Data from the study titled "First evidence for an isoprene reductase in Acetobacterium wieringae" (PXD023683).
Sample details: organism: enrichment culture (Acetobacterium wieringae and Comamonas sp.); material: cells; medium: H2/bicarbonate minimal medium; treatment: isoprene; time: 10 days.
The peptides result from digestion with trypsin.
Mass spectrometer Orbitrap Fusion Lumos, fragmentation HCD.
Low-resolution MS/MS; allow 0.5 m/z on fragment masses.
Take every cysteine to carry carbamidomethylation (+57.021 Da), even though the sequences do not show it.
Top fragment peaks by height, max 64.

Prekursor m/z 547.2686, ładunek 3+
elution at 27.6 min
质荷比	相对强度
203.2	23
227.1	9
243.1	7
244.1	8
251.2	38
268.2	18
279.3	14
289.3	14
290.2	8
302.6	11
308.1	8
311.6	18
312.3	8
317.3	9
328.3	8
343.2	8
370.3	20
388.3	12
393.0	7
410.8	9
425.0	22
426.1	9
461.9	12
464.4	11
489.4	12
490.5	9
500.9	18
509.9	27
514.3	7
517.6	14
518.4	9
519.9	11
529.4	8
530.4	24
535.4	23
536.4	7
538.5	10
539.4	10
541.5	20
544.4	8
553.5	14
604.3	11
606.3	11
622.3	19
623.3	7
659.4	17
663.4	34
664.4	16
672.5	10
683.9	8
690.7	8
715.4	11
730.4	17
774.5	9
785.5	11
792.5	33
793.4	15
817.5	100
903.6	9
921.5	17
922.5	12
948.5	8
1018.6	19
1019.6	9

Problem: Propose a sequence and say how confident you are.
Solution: {"HIHM[Oxidation]SPEEGAAFGLK": "99%"}

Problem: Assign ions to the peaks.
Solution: y2-NH3 = 243.1 | b2 = 251.2 | b4++ or y5++ = 268.2 | y3 = 317.3 | b3-H2O = 370.3 | b3 = 388.3 | b11+++ = 393.0 | b7++ = 425.0 | y4 = 464.4 | b8++ = 489.4 | y10++ = 509.9 | y5 = 535.4 | y5 M+1 = 536.4 | parent-H2O+++ = 541.5 | b10-H2O++ or y11-H2O++ = 544.4 | y11++ or b10++ = 553.5 | b5-H2O = 604.3 | y6 = 606.3 | b5 = 622.3 | b5 M+1 = 623.3 | y7 = 663.4 | y7 M+1 = 664.4 | y8 = 792.5 | y8 M+1 = 793.4 | y9 = 921.5 | y9 M+1 = 922.5 | y10 = 1018.6 | y10 M+1 = 1019.6